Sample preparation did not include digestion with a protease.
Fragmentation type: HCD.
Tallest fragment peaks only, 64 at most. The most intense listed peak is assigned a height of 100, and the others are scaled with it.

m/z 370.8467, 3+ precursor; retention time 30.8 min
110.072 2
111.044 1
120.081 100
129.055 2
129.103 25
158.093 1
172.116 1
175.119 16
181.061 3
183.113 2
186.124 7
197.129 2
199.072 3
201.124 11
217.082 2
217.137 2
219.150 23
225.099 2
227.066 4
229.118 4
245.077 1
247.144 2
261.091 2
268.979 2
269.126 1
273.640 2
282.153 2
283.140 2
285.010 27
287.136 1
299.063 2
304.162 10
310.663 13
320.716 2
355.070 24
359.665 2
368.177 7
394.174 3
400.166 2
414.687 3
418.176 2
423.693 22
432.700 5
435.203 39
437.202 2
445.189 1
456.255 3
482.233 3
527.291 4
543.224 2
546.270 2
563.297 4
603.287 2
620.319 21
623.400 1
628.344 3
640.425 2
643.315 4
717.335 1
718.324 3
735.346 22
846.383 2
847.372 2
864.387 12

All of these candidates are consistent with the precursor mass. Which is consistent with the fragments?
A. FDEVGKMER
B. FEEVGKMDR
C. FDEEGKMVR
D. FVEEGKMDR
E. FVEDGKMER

Choice E (FVEDGKMER). Matching b and y ions: 8 for A, 2 for B, 2 for C, 7 for D and 13 for E.

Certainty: 99%
What each peak is:
ion	m/z
F immonium	120.08
y1-NH3	158.09
y1	175.12
GK internal	186.12
VE-CO internal	201.12
ED-CO internal	217.08
a2	219.15
ED-H2O internal	227.07
VE internal	229.12
ED internal	245.08
b2	247.14
ME internal	261.09
y4-NH3++	273.64
y4++	282.15
y2-NH3	287.14
y2	304.16
y5++	310.66
y6-NH3++	359.67
y6++	368.18
y3-NH3	418.18
y7-H2O++	423.69
y7++	432.70
y3	435.20
y8++	482.23
y4-NH3	546.27
y4	563.30
y5-NH3	603.29
y5	620.32
y6-H2O	717.34
y6-NH3	718.32
y6	735.35
y7-H2O	846.38
y7	864.39